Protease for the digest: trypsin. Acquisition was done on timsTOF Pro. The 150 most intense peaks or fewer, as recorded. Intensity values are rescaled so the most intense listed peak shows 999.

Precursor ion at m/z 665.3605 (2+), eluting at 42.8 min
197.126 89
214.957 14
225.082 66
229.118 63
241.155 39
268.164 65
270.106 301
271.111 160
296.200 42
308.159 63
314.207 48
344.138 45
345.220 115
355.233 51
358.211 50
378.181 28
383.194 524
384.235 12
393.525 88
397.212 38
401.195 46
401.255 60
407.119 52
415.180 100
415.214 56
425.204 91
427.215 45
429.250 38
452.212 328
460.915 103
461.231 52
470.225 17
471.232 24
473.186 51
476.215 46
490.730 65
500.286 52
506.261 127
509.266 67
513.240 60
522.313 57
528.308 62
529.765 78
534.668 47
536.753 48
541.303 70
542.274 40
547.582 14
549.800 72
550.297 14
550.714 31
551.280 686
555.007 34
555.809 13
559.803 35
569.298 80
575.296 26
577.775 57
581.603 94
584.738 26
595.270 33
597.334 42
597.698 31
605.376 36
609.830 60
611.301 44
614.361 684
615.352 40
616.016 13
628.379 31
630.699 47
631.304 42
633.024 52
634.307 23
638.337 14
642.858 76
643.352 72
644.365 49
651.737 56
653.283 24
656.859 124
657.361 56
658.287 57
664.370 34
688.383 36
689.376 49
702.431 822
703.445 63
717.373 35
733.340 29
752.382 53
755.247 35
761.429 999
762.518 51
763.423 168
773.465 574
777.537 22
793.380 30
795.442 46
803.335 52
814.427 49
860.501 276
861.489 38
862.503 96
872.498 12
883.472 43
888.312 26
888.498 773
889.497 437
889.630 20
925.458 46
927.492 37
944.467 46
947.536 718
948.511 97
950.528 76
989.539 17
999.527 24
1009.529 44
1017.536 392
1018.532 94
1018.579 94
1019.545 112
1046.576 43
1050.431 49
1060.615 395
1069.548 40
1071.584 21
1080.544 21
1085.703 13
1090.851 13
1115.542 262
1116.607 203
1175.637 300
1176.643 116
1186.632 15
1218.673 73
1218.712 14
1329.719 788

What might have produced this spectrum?
[Carbamidomethyl]-PDLSVFPITQR, 85%

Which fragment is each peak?
270.106 b2, 358.211 int(FPI), 383.194 b3, 452.212 b4-H2O, 470.225 b4, 500.286 y4-NH3, 551.280 b5-H2O, 569.298 b5, 597.334 y5-NH3, 614.361 y5, 656.859 precursor-NH3++, 657.361 precursor-NH3++ 13C, 761.429 y6, 860.501 y7, 947.536 y8, 1009.529 b9-H2O, 1060.615 y9, 1175.637 y10, 1176.643 y10 13C, 1329.719 precursor

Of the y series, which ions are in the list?
y5, y6, y7, y8, y9 and y10.

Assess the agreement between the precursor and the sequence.
The deviation from the calculated m/z of 665.3617 is -1.8 ppm.

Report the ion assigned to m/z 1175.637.
At m/z 1175.637 the ion is y10, which denotes the last 10 residues (DLSVFPITQR), charge 1+.

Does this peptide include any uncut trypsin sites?
No missed sites.